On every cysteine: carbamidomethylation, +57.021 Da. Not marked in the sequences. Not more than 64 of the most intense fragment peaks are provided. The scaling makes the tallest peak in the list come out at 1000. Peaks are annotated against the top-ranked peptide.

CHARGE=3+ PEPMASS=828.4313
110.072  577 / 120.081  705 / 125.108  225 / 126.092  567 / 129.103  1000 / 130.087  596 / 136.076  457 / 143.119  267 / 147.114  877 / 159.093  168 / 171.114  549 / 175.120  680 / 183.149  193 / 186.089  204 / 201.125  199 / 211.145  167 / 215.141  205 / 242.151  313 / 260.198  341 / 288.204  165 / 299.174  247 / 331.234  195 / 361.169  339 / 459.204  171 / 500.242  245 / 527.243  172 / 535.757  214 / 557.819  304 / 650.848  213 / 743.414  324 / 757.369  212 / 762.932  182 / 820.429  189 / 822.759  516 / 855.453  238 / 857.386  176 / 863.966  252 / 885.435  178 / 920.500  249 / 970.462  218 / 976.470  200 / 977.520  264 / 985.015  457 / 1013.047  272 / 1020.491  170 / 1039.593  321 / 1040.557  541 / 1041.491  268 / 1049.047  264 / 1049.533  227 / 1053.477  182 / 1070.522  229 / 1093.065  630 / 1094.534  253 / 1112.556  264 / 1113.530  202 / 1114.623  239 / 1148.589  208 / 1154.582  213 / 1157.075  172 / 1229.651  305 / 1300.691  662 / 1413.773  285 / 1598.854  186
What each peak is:
147.114,y1 +K
260.198,y2 +L
331.234,y3 +A
1114.623,y10
557.819,y10^2+
1229.651,y11 +D
1300.691,y12 +A
650.848,y12^2+
1413.773,y13 +I
1598.854,y15 +NA
863.966,y16^2+ +Q
920.500,y17^2+ +L
977.520,y18^2+ +N
1013.047,y19^2+ +A
1093.065,y20^2+ +C
1157.075,y21^2+ +Q
171.114,b1 +(ac)-K
299.174,b2 +Q
459.204,b3 +C
757.369,b6 +ANL
885.435,b7 +Q
500.242,b8^2+ +N
1070.522,b9 +A
535.757,b9^2+
1020.491,b18^2+
1112.556,b20^2+ +LA
129.103,y1-18
130.087,y1-17
855.453,y16-17^2+
1148.589,y21-17^2+
1053.477,b9-17
527.243,b9-17^2+
143.119,a1
822.759,precursor-17^3+
186.089,AN internal
242.151,LQ internal
Interpretation: (ac)-KQCANLQNAIADAEQRGELALK
Assignment confidence: strong
Mods: acetylation on the N-terminus | Formula: C103H175N33O36S | Mass error: +4.9 ppm | Matched intensity: 57% | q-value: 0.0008 | Precursor neutral mass: 2482.272 Da

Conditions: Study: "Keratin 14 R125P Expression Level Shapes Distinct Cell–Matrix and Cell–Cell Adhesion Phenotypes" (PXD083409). Taxonomy: Homo sapiens. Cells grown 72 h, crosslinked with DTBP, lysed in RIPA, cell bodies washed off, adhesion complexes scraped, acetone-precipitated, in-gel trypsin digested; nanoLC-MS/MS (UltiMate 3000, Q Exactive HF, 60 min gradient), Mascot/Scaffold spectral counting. Sample details: material: integrin adhesion complexes from keratinocytes; time: 72 h culture; extract: DTBP-crosslinked integrin adhesion complex isolation, in-gel trypsin digestion. Proteolysis was carried out with trypsin. Acquisition was done on Q Exactive HF.